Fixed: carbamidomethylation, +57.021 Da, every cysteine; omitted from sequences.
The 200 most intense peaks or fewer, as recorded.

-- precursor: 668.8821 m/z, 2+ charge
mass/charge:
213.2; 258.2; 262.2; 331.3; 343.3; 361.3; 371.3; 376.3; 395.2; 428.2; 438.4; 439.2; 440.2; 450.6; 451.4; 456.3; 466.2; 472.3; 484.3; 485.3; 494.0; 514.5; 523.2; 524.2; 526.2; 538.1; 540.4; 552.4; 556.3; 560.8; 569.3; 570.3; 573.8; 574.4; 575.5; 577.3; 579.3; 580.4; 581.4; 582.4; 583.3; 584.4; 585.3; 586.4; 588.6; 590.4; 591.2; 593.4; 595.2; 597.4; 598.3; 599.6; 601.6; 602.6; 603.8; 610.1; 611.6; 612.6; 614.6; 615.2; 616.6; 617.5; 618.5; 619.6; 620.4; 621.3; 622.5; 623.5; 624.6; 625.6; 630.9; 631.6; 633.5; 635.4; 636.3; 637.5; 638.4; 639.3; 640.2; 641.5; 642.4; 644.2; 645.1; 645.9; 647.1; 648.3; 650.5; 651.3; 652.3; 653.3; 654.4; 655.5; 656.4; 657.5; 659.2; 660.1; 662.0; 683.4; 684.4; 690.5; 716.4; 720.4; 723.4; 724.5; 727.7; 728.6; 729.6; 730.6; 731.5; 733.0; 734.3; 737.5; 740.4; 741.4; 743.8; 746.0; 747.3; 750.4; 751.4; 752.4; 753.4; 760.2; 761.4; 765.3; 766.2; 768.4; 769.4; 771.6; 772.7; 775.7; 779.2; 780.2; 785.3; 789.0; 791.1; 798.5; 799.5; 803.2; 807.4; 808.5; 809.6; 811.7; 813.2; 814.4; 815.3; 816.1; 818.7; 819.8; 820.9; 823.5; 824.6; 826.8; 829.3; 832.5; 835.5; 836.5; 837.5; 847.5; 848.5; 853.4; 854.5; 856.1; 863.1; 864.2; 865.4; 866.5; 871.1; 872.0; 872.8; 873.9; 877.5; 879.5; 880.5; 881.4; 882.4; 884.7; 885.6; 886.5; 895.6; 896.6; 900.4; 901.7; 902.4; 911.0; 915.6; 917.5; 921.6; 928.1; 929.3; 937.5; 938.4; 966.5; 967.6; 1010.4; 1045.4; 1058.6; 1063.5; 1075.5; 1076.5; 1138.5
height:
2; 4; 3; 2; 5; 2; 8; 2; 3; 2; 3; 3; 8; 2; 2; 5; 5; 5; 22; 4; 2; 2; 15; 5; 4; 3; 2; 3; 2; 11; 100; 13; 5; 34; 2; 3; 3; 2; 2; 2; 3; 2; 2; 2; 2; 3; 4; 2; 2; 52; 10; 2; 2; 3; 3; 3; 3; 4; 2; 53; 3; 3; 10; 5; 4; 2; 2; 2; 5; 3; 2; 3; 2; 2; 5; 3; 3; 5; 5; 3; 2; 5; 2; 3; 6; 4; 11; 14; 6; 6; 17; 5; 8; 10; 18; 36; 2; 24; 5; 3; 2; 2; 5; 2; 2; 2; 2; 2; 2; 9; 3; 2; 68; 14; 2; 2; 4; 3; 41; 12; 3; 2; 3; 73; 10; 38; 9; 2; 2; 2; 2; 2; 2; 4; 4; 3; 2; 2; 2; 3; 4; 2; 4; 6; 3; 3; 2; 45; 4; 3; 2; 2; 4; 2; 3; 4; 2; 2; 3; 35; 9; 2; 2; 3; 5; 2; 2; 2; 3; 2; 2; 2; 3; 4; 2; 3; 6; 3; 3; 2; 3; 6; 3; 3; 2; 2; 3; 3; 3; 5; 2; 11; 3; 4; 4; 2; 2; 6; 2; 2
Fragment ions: 262.2 y2 | 456.3 a5 | 466.2 b5-H2O | 472.3 y4 | 484.3 b5 | 485.3 b5 M+1 | 569.3 y5 | 570.3 y5 M+1 | 579.3 b6-H2O | 597.4 b6 | 598.3 b6 M+1 | 636.3 b7-H2O | 654.4 b7 | 655.5 b7 M+1 | 660.1 precursor-H2O(2+) | 683.4 y6 | 684.4 y6 M+1 | 740.4 y7 | 741.4 y7 M+1 | 750.4 b8-H2O | 751.4 b8-NH3 | 752.4 b8-NH3 M+1 | 768.4 b8 | 769.4 b8 M+1 | 853.4 y8 | 854.5 y8 M+1 | 865.4 b9 | 866.5 b9 M+1 | 966.5 y9 | 967.6 y9 M+1 | 1075.5 b11 | 1076.5 b11 M+1
Top candidate: AADIILGNPPLSR
Match confidence: firm
Mods: none
Formula: C59H101N17O18
Theoretical neutral mass: 1335.7510 Da
Share of listed intensity explained: 42%
Cleavages seen: 7 of 12
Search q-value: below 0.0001
Protein's organism: Magallana gigas
Order not fixed by the main ion series: A1-I4, P10-L11, S12-R13

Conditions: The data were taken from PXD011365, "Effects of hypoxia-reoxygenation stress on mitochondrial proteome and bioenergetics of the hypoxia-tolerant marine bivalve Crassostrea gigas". The sample was taken from Magallana gigas. Recorded for this sample: material: gill mitochondria; extract: phosphoprotein-enriched mitochondrial proteins. Digested with trypsin. Fragment tolerance: 0.5 m/z.